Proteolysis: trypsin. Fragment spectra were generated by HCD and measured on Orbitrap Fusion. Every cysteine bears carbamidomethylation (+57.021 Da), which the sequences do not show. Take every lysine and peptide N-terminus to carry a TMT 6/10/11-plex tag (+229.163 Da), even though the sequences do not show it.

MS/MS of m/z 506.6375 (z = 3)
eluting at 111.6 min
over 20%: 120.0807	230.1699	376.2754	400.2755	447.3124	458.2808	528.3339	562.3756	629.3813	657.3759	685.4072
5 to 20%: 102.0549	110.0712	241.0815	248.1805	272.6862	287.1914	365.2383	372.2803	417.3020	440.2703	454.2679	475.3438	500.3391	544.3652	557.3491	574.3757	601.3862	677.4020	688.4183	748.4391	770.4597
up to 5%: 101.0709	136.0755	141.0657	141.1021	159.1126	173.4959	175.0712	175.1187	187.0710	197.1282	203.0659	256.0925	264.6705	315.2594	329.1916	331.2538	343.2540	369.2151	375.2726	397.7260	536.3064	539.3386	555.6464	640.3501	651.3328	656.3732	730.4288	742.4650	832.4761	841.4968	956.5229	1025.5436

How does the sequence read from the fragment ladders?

Precursor (3+) at m/z 506.6375: neutral mass 1516.891 Da.

From a start of water plus a proton (19.018), the y ions read from the C-terminal end:
y1 376.2754: +357.2576 = K(+229.16)
y2 475.3438: +99.0684 = V
y3 562.3756: +87.0318 = S
y4 677.4020: +115.0264 = D
y5 748.4391: +71.0371 = A
Last y ion to MH+: 769.46 = a stretch that the mass alone does not identify

For the b series, read from the N-terminus and start from a proton (1.007):
b1 287.1914: +286.1841 = G with the terminal +229.16
b2 400.2755: +113.0841 = L/I
b3 528.3339: +128.0584 = Q
b4 657.3759: +129.0420 = E
b5 770.4597: +113.0838 = L/I
b6 841.4968: +71.0371 = A
b7 956.5229: +115.0261 = D
Delta (MH+ - H2O - last b): 543.36 = a stretch that the mass alone does not identify

It matches GLQEIADSVK, which is 1516.887 Da by calculation. The mass differences alone cannot distinguish L from I.

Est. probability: 99%
Labelled peaks: 657.3759 b4 | 376.2754 y1 | 528.3339 b3 | 230.1699 tag ion | 400.2755 b2 | 629.3813 a4 | 562.3756 y3 | 677.4020 y4 | 475.3438 y2 | 544.3652 y3-H2O | 748.4391 y5 | 770.4597 b5 | 272.6862 y3-H2O++ | 372.2803 a2 | 287.1914 b1 | 500.3391 a3 | 102.0549 imm. E | 730.4288 y5-H2O | 956.5229 b7 | 742.4650 a5 | 1025.5436 b8-H2O | 101.0709 imm. Q | 841.4968 b6 | 640.3501 b4-NH3 | 187.0710 int AD | 175.0712 int DS-CO | 203.0659 int DS